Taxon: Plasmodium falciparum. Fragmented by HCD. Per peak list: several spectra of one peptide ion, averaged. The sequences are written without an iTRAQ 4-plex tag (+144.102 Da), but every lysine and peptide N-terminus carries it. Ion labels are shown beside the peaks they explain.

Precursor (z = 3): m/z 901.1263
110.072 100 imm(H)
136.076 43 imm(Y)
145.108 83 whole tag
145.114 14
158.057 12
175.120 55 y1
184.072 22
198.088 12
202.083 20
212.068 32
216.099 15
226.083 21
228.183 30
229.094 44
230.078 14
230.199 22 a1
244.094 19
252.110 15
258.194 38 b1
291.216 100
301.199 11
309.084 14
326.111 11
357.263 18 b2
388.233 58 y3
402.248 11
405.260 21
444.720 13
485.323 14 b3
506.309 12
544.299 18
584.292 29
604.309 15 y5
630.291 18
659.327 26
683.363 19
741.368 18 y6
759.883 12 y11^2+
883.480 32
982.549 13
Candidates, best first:
1. LVQNNNLQDNKNNYHTDVNR 0.90
Molecular formula: C107[13C]6H181N37[15N]2O38